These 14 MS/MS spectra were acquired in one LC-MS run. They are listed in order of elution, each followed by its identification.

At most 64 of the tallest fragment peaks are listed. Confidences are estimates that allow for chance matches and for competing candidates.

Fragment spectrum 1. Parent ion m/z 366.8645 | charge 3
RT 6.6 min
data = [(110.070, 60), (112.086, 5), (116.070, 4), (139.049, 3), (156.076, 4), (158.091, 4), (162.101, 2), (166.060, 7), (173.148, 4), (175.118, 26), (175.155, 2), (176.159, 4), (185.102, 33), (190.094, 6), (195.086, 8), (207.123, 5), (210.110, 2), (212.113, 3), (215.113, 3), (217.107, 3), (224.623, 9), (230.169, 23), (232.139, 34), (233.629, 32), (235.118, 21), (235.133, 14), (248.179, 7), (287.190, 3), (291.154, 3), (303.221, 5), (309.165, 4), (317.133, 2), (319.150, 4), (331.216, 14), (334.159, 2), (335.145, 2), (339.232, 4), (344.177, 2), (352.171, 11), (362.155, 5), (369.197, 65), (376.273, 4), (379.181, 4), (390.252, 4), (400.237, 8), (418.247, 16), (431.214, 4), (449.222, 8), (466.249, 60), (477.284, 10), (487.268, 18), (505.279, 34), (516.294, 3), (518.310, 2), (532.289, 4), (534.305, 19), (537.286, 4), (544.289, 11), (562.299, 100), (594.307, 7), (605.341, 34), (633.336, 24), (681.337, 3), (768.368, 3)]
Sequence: [+229.1629]-TSSGAPHGR (secure)
Mods: a TMT 6/10/11-plex tag on the N-terminus
Calculated monoisotopic mass: 1097.5781 Da
Matched intensity: 85%
Stretches of unproven order: none
Identified fragments: 562.299 is b4 | 369.197 is y3 | 110.070 is H immonium | 466.249 is y4 | 605.341 is a5 | 505.279 is b3 | 232.139 is y2 | 185.102 is y3^2 | 233.629 is y4^2 | 175.118 is y1 | 633.336 is b5 | 230.169 is cleaved tag | 235.118 is int PH | 534.305 is a4 | 487.268 is b3-H2O | 418.247 is b2 | 331.216 is b1 | 352.171 is y3-NH3 | 544.289 is b4-H2O | 477.284 is a3 | 449.222 is y4-NH3 | 400.237 is b2-H2O | 195.086 is int HG | 594.307 is y6 | 207.123 is int PH-CO | 112.086 is R-NH3 immonium | 303.221 is a1 | 390.252 is a2 | 158.091 is y1-NH3 | 537.286 is y5 | 215.113 is y2-NH3 | 768.368 is y8 | 681.337 is y7

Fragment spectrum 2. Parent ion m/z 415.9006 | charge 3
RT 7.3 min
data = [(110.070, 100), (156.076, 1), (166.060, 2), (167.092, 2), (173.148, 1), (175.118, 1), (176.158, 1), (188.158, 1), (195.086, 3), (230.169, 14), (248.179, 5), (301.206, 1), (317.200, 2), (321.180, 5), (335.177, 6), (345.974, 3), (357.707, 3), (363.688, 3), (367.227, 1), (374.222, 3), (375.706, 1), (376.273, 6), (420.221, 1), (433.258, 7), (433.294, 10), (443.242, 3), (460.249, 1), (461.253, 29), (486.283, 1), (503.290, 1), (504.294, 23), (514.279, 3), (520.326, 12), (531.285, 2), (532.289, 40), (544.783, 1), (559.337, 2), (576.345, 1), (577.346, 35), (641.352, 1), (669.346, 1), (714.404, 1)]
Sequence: [+229.1629]-SGSAHGSGK[+229.1629] (secure)
Mods: a TMT 6/10/11-plex tag on the N-terminus and a TMT 6/10/11-plex tag on K9
Calculated monoisotopic mass: 1244.6879 Da
Matched intensity: 90%
Stretches of unproven order: none
Identified fragments: 110.070 is H immonium | 532.289 is b4 | 577.346 is y4 | 461.253 is b3 | 504.294 is a4 | 230.169 is cleaved tag | 520.326 is y3 | 433.294 is y2 | 433.258 is a3 | 376.273 is y1 | 335.177 is b5^2 | 195.086 is int HG | 443.242 is b3-H2O | 374.222 is b2 | 514.279 is b4-H2O | 363.688 is b6^2 | 357.707 is y5^2 | 559.337 is y4-H2O | 317.200 is b1 | 167.092 is int HG-CO | 641.352 is a5 | 714.404 is y5 | 669.346 is b5

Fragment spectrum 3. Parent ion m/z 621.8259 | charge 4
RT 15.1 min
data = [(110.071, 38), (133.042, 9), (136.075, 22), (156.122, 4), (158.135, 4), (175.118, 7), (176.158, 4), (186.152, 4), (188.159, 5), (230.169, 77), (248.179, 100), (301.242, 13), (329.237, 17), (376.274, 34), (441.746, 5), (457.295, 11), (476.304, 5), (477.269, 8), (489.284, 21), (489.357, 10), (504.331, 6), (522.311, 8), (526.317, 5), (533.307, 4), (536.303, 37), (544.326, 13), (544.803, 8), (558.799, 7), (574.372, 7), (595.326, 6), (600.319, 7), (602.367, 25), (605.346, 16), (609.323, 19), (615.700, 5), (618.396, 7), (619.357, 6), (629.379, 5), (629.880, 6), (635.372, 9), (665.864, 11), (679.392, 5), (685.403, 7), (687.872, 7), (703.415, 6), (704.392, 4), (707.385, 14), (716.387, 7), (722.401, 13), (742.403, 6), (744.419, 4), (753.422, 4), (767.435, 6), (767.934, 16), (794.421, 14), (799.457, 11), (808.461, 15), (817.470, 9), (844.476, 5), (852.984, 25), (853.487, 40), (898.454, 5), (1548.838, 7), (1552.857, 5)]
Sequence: [+229.1629]-EIRPGGNYTITC[+57.0215]VGNTPHLR (probable)
Mods: a TMT 6/10/11-plex tag on the N-terminus and carbamidomethylation on C12
Calculated monoisotopic mass: 2483.2906 Da
Matched intensity: 31%
Stretches of unproven order: E1-N7, C12-V13, G14-T16, P17-L19
Identified fragments: 230.169 is cleaved tag | 110.071 is H immonium | 136.075 is Y immonium | 609.323 is b9^2 | 605.346 is y5-H2O | 794.421 is y7 | 707.385 is b11-H2O^2 | 665.864 is b10^2 | 133.042 is C(cam) immonium | 522.311 is y4 | 477.269 is b7^2 | 716.387 is b11^2 | 175.118 is y1 | 600.319 is b9-H2O^2 | 558.799 is b8^2

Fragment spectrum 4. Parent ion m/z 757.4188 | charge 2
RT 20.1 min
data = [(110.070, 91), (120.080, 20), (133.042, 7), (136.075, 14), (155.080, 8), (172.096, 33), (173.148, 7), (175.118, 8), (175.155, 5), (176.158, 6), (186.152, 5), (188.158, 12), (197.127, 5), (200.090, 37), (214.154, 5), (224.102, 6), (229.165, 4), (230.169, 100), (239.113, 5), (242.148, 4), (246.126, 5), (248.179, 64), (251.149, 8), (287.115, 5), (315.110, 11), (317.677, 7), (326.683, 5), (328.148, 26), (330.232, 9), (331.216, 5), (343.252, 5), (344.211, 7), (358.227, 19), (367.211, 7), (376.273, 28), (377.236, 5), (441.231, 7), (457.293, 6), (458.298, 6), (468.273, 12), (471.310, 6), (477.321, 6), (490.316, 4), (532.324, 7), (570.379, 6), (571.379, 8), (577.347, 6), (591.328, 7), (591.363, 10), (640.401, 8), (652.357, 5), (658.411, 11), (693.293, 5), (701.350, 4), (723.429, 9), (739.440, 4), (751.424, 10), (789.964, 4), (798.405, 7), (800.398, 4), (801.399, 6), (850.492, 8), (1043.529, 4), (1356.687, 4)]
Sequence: [+229.1629]-QIFGFDSNK[+229.1629] (probable)
Mods: a TMT 6/10/11-plex tag on the N-terminus and a TMT 6/10/11-plex tag on K9
Calculated monoisotopic mass: 1512.8342 Da
Matched intensity: 25%
Stretches of unproven order: F3-D6
Identified fragments: 230.169 is cleaved tag | 376.273 is y1 | 120.080 is F immonium | 358.227 is b1 | 330.232 is a1 | 577.347 is y3 | 471.310 is b2 | 490.316 is y2 | 1043.529 is y7

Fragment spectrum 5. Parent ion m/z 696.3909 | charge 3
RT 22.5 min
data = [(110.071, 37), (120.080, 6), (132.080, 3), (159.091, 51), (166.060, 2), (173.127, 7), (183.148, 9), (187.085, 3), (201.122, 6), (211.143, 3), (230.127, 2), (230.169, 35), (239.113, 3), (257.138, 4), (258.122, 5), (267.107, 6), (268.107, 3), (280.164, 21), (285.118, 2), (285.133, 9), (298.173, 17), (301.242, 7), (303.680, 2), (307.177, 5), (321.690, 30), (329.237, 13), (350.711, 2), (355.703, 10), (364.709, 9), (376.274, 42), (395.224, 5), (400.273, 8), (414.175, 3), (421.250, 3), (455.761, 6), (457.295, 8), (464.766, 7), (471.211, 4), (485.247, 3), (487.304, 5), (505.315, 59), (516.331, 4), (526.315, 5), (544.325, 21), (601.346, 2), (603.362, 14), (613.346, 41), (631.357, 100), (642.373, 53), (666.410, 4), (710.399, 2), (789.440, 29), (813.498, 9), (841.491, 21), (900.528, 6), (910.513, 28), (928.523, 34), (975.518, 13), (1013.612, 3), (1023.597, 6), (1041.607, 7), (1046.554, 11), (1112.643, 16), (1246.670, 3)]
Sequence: [+229.1629]-VAGSSPISIAWFHEK[+229.1629] (secure)
Mods: a TMT 6/10/11-plex tag on the N-terminus and a TMT 6/10/11-plex tag on K15
Calculated monoisotopic mass: 2086.1617 Da
Matched intensity: 93%
Stretches of unproven order: P6-I7
Identified fragments: 631.357 is b5 | 505.315 is y2 | 642.373 is y3 | 159.091 is W immonium | 376.274 is y1 | 613.346 is b5-H2O | 110.071 is H immonium | 230.169 is cleaved tag | 928.523 is b8 | 321.690 is y3^2 | 789.440 is y4 | 910.513 is b8-H2O | 544.325 is b4 | 841.491 is b7 | 280.164 is int SPI-H2O | 298.173 is int SPI | 1112.643 is b10 | 603.362 is a5 | 329.237 is b1 | 975.518 is y5 | 1046.554 is y6 | 285.133 is int FH | 183.148 is int PI-CO | 813.498 is a7 | 400.273 is b2 | 457.295 is b3 | 1041.607 is b9 | 301.242 is a1 | 173.127 is int IS-CO | 900.528 is a8 | 120.080 is F immonium | 201.122 is int IS | 267.107 is int HE | 1023.597 is b9-H2O | 526.315 is b4-H2O | 487.304 is y2-H2O | 258.122 is int AW | 395.224 is y4^2 | 516.331 is a4 | 257.138 is int FH-CO | 471.211 is int WFH | 211.143 is int PI | 1013.612 is a9 | 239.113 is int HE-CO | 1246.670 is y8 | 414.175 is int FHE | 230.127 is int AW-CO | 710.399 is b6-H2O

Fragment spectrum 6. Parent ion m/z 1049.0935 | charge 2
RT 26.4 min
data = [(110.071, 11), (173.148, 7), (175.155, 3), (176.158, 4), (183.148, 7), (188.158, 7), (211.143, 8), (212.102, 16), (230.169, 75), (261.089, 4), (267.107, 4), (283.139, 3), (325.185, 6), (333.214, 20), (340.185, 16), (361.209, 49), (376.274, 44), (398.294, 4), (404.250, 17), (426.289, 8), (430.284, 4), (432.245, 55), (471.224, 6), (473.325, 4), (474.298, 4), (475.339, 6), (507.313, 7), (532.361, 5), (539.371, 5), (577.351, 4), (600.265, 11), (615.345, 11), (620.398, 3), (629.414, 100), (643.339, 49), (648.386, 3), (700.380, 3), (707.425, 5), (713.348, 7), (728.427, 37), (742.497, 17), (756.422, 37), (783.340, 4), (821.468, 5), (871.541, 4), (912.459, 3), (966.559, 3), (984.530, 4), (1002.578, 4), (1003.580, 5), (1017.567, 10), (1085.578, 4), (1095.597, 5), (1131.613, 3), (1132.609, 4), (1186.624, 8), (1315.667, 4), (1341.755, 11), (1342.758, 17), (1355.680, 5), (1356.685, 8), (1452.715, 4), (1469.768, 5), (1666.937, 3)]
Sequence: [+229.1629]-MAPNIPLEMELPGVK[+229.1629] (secure)
Mods: a TMT 6/10/11-plex tag on the N-terminus and a TMT 6/10/11-plex tag on K15
Calculated monoisotopic mass: 2096.1780 Da
Matched intensity: 82%
Stretches of unproven order: P3-N4, P6-L7
Identified fragments: 629.414 is y4 | 230.169 is cleaved tag | 432.245 is b2 | 643.339 is b4 | 361.209 is b1 | 376.274 is y1 | 728.427 is a5 | 756.422 is b5 | 333.214 is a1 | 1342.758 is y10+i | 404.250 is a2 | 742.497 is y5 | 340.185 is int PLE | 212.102 is int PN | 600.265 is int PLEME | 615.345 is a4 | 1341.755 is y10 | 211.143 is int IP | 1356.685 is b10+i | 183.148 is int IP-CO | 713.348 is int PLEMEL | 471.224 is int PLEM | 475.339 is y2 | 325.185 is int PNI | 532.361 is y3 | 1355.680 is b10 | 1095.597 is b8 | 1003.580 is y7+i | 871.541 is y6 | 1132.609 is y8+i | 1002.578 is y7 | 261.089 is int EM | 283.139 is int APN | 966.559 is b7 | 1131.613 is y8

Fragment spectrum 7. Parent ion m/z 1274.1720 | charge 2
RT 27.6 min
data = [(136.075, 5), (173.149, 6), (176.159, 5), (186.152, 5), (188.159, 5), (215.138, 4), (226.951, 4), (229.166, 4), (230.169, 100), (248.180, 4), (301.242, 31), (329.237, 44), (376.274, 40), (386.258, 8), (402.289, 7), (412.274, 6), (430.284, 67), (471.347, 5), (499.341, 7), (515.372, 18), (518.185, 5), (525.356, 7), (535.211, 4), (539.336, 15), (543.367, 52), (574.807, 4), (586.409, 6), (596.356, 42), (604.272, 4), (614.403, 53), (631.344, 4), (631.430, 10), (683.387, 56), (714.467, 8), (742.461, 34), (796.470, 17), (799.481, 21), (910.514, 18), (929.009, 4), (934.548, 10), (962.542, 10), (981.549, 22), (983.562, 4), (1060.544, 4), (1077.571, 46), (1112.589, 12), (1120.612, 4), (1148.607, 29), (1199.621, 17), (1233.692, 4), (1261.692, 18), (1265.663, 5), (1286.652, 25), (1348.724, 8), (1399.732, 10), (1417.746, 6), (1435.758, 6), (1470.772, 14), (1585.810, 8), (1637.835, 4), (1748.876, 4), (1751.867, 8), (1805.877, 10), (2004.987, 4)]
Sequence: [+229.1629]-VTIAQGYDALSSMANISGYK[+229.1629] (secure)
Mods: a TMT 6/10/11-plex tag on the N-terminus and a TMT 6/10/11-plex tag on K20
Calculated monoisotopic mass: 2546.3456 Da
Matched intensity: 91%
Stretches of unproven order: none
Identified fragments: 230.169 is cleaved tag | 430.284 is b2 | 683.387 is y4 | 614.403 is b4 | 543.367 is b3 | 1077.571 is b8 | 329.237 is b1 | 596.356 is y3 | 376.274 is y1 | 742.461 is b5 | 301.242 is a1 | 1148.607 is b9 | 1286.652 is y10 | 981.549 is y7 | 799.481 is b6 | 910.514 is y6 | 515.372 is a3 | 1261.692 is b10 | 1199.621 is y9 | 796.470 is y5 | 539.336 is y2 | 1470.772 is y12 | 1112.589 is y8 | 1805.877 is y15 | 962.542 is b7 | 1399.732 is y11 | 934.548 is a7 | 714.467 is a5 | 1751.867 is b15 | 1585.810 is y13 | 1348.724 is b11 | 402.289 is a2 | 525.356 is b3-H2O | 1417.746 is b12-H2O | 586.409 is a4 | 412.274 is b2-H2O | 1435.758 is b12 | 1265.663 is precursor-NH3^2 | 136.075 is Y immonium | 1060.544 is b8-NH3 | 1120.612 is a9 | 215.138 is int TI | 1233.692 is a10 | 1637.835 is b14 | 1748.876 is y14 | 2004.987 is y17

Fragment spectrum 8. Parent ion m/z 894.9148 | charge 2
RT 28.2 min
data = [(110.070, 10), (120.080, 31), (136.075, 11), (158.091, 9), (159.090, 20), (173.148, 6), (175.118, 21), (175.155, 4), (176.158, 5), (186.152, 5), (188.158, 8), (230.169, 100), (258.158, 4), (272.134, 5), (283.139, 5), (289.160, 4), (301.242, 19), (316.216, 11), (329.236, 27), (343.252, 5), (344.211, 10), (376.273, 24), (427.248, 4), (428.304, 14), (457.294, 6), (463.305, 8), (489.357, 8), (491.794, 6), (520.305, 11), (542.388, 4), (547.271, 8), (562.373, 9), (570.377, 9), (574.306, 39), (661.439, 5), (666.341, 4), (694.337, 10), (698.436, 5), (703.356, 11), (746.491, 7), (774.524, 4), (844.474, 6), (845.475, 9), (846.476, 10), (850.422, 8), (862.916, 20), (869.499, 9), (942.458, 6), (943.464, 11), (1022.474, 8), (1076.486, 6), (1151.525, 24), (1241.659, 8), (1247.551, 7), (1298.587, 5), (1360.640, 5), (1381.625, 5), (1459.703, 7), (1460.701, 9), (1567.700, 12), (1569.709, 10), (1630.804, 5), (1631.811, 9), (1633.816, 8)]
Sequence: [+229.1629]-NM[+15.9949]FEFWDWVGGR (secure)
Mods: a TMT 6/10/11-plex tag on the N-terminus and oxidation on M2
Calculated monoisotopic mass: 1787.8293 Da
Matched intensity: 46%
Stretches of unproven order: F5-D7, W8-V9
Identified fragments: 230.169 is cleaved tag | 574.306 is y5 | 120.080 is F immonium | 1151.525 is y9 | 175.118 is y1 | 159.090 is W immonium | 862.916 is precursor-CH4SO^2 | 316.216 is a1 | 703.356 is b4-CH4SO | 344.211 is b1 | 158.091 is y1-NH3 | 1022.474 is y8 | 850.422 is b5-CH4SO | 1381.625 is y11-CH4SO | 272.134 is y3-NH3 | 1298.587 is y10 | 289.160 is y3 | 427.248 is b2-CH4SO

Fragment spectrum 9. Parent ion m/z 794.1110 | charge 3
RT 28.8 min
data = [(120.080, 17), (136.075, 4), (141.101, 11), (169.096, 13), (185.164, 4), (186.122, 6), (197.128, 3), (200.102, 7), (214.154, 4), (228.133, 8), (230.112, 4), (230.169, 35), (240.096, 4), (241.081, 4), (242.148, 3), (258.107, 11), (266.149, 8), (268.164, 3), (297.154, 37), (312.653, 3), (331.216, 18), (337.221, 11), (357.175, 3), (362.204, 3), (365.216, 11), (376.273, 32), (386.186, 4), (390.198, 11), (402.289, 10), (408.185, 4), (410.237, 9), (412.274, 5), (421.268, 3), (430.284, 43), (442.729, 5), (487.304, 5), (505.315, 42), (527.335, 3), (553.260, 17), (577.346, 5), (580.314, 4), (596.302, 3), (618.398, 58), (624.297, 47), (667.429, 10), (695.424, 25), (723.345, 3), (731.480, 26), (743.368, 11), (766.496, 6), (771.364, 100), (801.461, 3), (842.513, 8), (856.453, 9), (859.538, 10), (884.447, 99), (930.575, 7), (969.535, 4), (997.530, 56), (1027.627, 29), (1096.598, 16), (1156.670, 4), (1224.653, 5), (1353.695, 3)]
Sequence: [+229.1629]-C[+57.0215]YAFLLVQEPAQIIEK[+229.1629] (secure)
Mods: a TMT 6/10/11-plex tag on the N-terminus, carbamidomethylation on C1 and a TMT 6/10/11-plex tag on K16
Calculated monoisotopic mass: 2379.3278 Da
Matched intensity: 80%
Stretches of unproven order: none
Identified fragments: 771.364 is b4 | 884.447 is b5 | 618.398 is y3 | 997.530 is b6 | 624.297 is b3 | 505.315 is y2 | 297.154 is int PAQ | 230.169 is cleaved tag | 376.273 is y1 | 1027.627 is y7 | 731.480 is y4 | 553.260 is b2 | 120.080 is F immonium | 1096.598 is b7 | 169.096 is int PA | 258.107 is int QE | 390.198 is b1 | 141.101 is int PA-CO | 743.368 is a4 | 859.538 is y5 | 410.237 is int PAQI | 856.453 is a5 | 228.133 is int VQ | 842.513 is y5-NH3 | 930.575 is y6 | 200.102 is int AQ | 1224.653 is b8 | 487.304 is y2-H2O | 214.154 is int QI-CO | 969.535 is a6 | 240.096 is int QE-H2O | 230.112 is int QE-CO | 136.075 is Y immonium | 1156.670 is y8 | 1353.695 is b9 | 357.175 is int VQE | 421.268 is y5-H2O^2 | 242.148 is int QI | 596.302 is a3 | 362.204 is a1

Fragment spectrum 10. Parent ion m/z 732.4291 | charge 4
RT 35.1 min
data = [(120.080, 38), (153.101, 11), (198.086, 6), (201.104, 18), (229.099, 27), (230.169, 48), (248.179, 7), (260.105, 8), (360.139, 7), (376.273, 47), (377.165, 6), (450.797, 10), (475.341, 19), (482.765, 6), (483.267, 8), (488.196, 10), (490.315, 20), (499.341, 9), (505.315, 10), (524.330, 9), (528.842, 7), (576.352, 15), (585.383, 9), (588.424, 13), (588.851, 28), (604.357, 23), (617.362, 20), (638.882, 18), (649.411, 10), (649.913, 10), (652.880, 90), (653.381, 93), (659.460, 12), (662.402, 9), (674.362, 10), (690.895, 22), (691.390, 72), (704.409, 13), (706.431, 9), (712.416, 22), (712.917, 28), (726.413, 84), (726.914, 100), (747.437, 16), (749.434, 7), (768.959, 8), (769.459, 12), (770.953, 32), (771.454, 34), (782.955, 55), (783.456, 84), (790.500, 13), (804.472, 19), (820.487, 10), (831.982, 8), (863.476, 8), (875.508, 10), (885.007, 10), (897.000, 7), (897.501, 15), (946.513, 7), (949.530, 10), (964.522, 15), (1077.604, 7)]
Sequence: [+229.1629]-K[+229.1629]LENLLQGGEVEEVILQAEK[+229.1629] (probable)
Mods: a TMT 6/10/11-plex tag on the N-terminus, a TMT 6/10/11-plex tag on K1 and a TMT 6/10/11-plex tag on K20
Calculated monoisotopic mass: 2925.6995 Da
Matched intensity: 19%
Stretches of unproven order: K1-L5, V14-L16
Identified fragments: 230.169 is cleaved tag | 376.273 is y1 | 771.454 is b10^2+i | 770.953 is b10^2 | 576.352 is y3 | 704.409 is y4 | 505.315 is y2 | 649.913 is b7^2+i | 649.411 is b7^2 | 820.487 is b11^2 | 885.007 is b12^2 | 949.530 is b13^2 | 706.431 is b9^2 | 585.383 is b6^2 | 528.842 is b5^2

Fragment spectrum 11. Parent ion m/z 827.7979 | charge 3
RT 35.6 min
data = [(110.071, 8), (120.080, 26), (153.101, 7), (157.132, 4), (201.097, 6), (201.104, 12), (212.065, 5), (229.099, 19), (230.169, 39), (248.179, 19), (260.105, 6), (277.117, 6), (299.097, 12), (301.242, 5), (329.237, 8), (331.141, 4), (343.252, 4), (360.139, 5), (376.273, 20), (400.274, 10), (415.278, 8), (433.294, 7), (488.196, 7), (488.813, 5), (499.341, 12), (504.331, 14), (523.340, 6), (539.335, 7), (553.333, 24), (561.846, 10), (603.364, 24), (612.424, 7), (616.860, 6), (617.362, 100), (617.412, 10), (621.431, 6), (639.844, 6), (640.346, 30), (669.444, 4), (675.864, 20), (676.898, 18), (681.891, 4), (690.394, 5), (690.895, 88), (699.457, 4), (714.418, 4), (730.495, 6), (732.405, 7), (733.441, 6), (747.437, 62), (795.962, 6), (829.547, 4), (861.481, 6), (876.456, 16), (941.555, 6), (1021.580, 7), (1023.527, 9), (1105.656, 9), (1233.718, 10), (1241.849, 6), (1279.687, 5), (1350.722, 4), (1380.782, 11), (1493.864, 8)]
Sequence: [+229.1629]-TK[+229.1629]EEAFDAIC[+57.0215]QLIAGK[+229.1629] (secure)
Mods: a TMT 6/10/11-plex tag on the N-terminus, a TMT 6/10/11-plex tag on K2, carbamidomethylation on C10 and a TMT 6/10/11-plex tag on K16
Calculated monoisotopic mass: 2480.3917 Da
Matched intensity: 24%
Stretches of unproven order: T1-D7, C10-Q11
Identified fragments: 230.169 is cleaved tag | 640.346 is b7^2 | 120.080 is F immonium | 675.864 is b8^2 | 376.273 is y1 | 876.456 is b11^2 | 504.331 is y3 | 617.412 is y4 | 433.294 is y2 | 732.405 is b9^2 | 730.495 is y5 | 1279.687 is b7 | 1350.722 is b8

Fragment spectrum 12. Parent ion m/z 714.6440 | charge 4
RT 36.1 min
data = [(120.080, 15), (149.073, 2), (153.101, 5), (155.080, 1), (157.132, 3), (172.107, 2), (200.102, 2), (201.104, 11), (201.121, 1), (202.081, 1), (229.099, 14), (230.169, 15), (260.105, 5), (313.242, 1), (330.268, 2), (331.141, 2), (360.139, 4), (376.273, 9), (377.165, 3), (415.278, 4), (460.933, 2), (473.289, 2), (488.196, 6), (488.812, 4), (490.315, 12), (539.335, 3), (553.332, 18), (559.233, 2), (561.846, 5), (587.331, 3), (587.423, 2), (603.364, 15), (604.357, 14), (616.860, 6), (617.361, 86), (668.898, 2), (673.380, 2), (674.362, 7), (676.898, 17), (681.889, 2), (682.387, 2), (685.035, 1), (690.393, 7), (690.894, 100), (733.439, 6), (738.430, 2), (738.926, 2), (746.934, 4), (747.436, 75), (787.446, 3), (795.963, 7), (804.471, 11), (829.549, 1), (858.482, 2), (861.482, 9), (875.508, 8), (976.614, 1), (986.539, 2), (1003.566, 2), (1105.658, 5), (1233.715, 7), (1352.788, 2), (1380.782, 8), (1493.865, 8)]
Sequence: [+229.1629]-K[+229.1629]IEFEQFLPMMQAISNNK[+229.1629] (secure)
Mods: a TMT 6/10/11-plex tag on the N-terminus, a TMT 6/10/11-plex tag on K1 and a TMT 6/10/11-plex tag on K18
Calculated monoisotopic mass: 2854.5694 Da
Matched intensity: 86%
Stretches of unproven order: I2-E3, I14-S15
Identified fragments: 690.894 is b7^2 | 617.361 is b6^2 | 747.436 is b8^2 | 553.332 is b5^2 | 230.169 is cleaved tag | 120.080 is F immonium | 604.357 is y3 | 229.099 is int PM | 490.315 is y2 | 804.471 is y5 | 201.104 is int PM-CO | 861.482 is b10^2 | 376.273 is y1 | 1493.865 is b8 | 875.508 is y6 | 1380.782 is b7 | 674.362 is y4-NH3 | 1233.715 is b6 | 795.963 is b9^2 | 488.196 is int PMMQ | 1105.658 is b5 | 260.105 is int MQ | 488.812 is b4^2 | 415.278 is b3^2 | 360.139 is int PMM | 587.331 is y3-NH3 | 787.446 is y5-NH3 | 331.141 is int MQA | 682.387 is b7-NH3^2 | 587.423 is b1 | 858.482 is y6-NH3 | 681.889 is b7-H2O^2 | 1352.788 is a7 | 200.102 is int QA | 559.233 is int PMMQA | 172.107 is int QA-CO | 1003.566 is y7 | 673.380 is y4-H2O | 738.926 is b8-NH3^2 | 986.539 is y7-NH3 | 473.289 is y2-NH3 | 738.430 is b8-H2O^2 | 202.081 is int SN | 829.549 is b3 | 976.614 is b4 | 201.121 is int IS

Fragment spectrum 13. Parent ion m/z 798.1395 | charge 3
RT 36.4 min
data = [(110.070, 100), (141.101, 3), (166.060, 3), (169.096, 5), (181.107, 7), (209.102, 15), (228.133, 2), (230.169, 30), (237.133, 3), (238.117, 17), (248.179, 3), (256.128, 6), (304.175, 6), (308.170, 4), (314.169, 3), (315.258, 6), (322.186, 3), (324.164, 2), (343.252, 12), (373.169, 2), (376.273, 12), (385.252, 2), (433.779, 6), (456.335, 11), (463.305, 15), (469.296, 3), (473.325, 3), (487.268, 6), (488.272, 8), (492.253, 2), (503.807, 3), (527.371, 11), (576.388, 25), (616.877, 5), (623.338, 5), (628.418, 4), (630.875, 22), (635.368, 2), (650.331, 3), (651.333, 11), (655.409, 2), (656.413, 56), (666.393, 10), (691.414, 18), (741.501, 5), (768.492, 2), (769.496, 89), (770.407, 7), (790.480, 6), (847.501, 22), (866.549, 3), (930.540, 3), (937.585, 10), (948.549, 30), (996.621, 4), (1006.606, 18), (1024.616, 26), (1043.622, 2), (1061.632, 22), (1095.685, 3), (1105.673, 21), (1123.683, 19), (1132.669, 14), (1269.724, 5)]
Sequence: [+229.1629]-LLAELPASVHALTGVDLSK[+229.1629] (secure)
Mods: a TMT 6/10/11-plex tag on the N-terminus and a TMT 6/10/11-plex tag on K19
Calculated monoisotopic mass: 2391.4143 Da
Matched intensity: 90%
Stretches of unproven order: none
Identified fragments: 110.070 is H immonium | 769.496 is b5 | 656.413 is b4 | 948.549 is y7 | 230.169 is cleaved tag | 1024.616 is b8 | 576.388 is y3 | 847.501 is y6 | 1061.632 is y8 | 630.875 is b10^2 | 1105.673 is b9-H2O | 1123.683 is b9 | 691.414 is y4 | 1006.606 is b8-H2O | 238.117 is int PAS-H2O | 463.305 is y2 | 209.102 is int HA | 1132.669 is y9 | 376.273 is y1 | 343.252 is b1 | 527.371 is b3 | 456.335 is b2 | 937.585 is b7 | 666.393 is b11^2 | 181.107 is int HA-CO | 256.128 is int PAS | 315.258 is a1 | 790.480 is y5 | 169.096 is int PA | 1269.724 is y10 | 741.501 is a5 | 628.418 is a4 | 996.621 is a8 | 308.170 is int VHA | 930.540 is y7-H2O | 866.549 is b6 | 141.101 is int PA-CO | 1095.685 is a9 | 322.186 is int HAL | 314.169 is int LAE | 237.133 is int VH | 373.169 is int TGVD | 1043.622 is y8-H2O | 492.253 is int PASVH | 635.368 is y10^2 | 324.164 is int SVH

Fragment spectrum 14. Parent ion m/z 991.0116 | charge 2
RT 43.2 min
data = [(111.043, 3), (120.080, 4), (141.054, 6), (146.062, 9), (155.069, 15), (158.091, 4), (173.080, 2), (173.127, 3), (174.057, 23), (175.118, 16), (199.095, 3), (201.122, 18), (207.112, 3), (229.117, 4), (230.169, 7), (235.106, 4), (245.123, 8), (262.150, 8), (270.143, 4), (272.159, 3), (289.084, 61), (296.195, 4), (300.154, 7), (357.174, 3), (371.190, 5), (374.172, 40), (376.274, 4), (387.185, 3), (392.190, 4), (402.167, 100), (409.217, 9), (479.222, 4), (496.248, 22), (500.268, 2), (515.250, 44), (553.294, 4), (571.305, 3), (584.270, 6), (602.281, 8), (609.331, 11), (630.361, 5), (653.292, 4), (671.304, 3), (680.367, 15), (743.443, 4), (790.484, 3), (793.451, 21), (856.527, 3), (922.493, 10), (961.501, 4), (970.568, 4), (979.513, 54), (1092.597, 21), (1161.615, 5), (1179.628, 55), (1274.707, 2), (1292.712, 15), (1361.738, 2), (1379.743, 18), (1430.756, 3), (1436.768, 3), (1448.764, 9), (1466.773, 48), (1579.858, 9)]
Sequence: [+42.0106]-MDLISSLSLGELALSFSR (secure)
Mods: acetylation on the N-terminus
Calculated monoisotopic mass: 1980.0238 Da
Matched intensity: 89%
Stretches of unproven order: none
Identified fragments: 402.167 is b3 | 289.084 is b2 | 1179.628 is y11 | 979.513 is y9 | 1466.773 is y14 | 515.250 is b4 | 374.172 is a3 | 174.057 is b1 | 496.248 is y4 | 1092.597 is y10 | 793.451 is y7 | 1379.743 is y13 | 201.122 is int IS | 175.118 is y1 | 680.367 is y6 | 1292.712 is y12 | 609.331 is y5 | 922.493 is y8 | 146.062 is a1 | 1448.764 is y14-H2O | 409.217 is y3 | 1579.858 is y15 | 262.150 is y2 | 602.281 is b5 | 245.123 is y2-NH3 | 300.154 is int LGE | 584.270 is b5-H2O | 1161.615 is y11-H2O | 371.190 is int GELA | 229.117 is int DL | 479.222 is y4-NH3 | 392.190 is y3-NH3 | 120.080 is F immonium | 158.091 is y1-NH3 | 235.106 is int SF | 961.501 is y9-H2O | 173.127 is int IS-CO | 671.304 is b6-H2O | 387.185 is int SLGE | 272.159 is int ALS | 207.112 is int SF-CO | 1274.707 is y12-H2O | 1361.738 is y13-H2O

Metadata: They suggest casein labelled with tandem mass tags (TMT) and measured in four runs, possibly as a method or standard test. Digest: trypsin. Fragmentation mode: HCD.